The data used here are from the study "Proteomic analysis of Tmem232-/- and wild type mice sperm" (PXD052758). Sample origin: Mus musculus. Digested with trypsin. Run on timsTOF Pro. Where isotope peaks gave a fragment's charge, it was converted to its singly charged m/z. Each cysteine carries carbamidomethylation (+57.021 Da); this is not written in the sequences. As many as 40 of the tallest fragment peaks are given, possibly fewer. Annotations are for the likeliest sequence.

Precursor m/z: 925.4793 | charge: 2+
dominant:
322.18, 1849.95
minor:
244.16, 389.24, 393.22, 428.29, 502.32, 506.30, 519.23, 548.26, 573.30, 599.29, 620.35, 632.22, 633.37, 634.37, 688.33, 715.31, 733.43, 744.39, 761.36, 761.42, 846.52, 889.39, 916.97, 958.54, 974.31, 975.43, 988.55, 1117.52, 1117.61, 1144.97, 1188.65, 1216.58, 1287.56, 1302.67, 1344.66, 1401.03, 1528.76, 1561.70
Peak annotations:
| m/z | ion |
|---|---|
| 244.16 | y2 +PK |
| 519.23 | y4 +CD |
| 761.36 | y6 +LE |
| 1117.52 | y9 +IEN |
| 1216.58 | y10 +V |
| 1344.66 | y11 +Q |
| 1528.76 | y13 +LA |
| 322.18 | b3 +AHL |
| 506.30 | b5 +LA |
| 634.37 | b6 +Q |
| 733.43 | b7 +V |
| 846.52 | b8 +I |
| 958.54 | b9-NH3 |
| 916.97 | prec-NH3²⁺ |
| 1849.95 | prec |
Sequences that fit:
1. AHLLAQVIENLECDPK - 0.98
Elemental formula: C80H132N22O26S
Calculated monoisotopic mass: 1848.9404 Da
Precursor error: +2.0 ppm
Backbone bonds with an ion: 8 of 15
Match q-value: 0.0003
From protein: m7GpppX diphosphatase (Dcps, Q9DAR7)
Taxon: Mus musculus